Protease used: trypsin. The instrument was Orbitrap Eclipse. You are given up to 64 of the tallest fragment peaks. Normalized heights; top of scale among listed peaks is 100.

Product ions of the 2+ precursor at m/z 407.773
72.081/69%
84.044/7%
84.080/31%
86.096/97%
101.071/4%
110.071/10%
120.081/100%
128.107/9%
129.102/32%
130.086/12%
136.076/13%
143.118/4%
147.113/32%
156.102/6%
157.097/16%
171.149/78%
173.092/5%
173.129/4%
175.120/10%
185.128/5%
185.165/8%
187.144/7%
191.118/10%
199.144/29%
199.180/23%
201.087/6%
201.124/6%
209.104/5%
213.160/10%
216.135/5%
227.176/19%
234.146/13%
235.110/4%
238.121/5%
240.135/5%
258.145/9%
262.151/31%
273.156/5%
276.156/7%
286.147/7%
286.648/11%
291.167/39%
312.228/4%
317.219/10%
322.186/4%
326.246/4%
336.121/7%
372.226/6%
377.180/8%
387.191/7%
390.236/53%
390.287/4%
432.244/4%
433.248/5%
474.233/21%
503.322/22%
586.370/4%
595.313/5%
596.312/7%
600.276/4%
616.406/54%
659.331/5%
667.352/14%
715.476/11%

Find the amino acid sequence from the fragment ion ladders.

Precursor (2+) at m/z 407.773: neutral mass 813.531 Da.

Take water plus a proton (19.018) as the start and read the y series from the C-terminus:
y1 147.113: +128.095 = K
y2 234.146: +87.033 = S
y3 291.167: +57.021 = G
y4 390.236: +99.069 = V
y5 503.322: +113.086 = L/I
y6 616.406: +113.084 = L/I
y7 715.476: +99.070 = V
Last y ion to whole peptide (MH+): 99.06 = V

From the N-terminus, the b series, with one proton (1.007) as its origin:
b2 199.144: +198.137 = tentatively V + V
b3 312.228: +113.084 = L/I

The matching peptide is VVLIVGSK; 813.532 Da is its calculated mass. The ladders do not distinguish L from I.

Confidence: firm
Marked peaks:
72.08 → imm. V
84.08 → imm. K-NH3
86.10 → imm. L/I
129.10 → y1-H2O
130.09 → y1-NH3
147.11 → y1
157.10 → internal VG
171.15 → a2
185.17 → internal VL-CO
199.14 → b2
199.18 → internal LI-CO
213.16 → internal VL
216.14 → y2-H2O
227.18 → internal LI
234.15 → y2
273.16 → y3-H2O
291.17 → y3
312.23 → b3
326.25 → internal VLI
372.23 → y4-H2O
390.24 → y4
503.32 → y5
616.41 → y6
715.48 → y7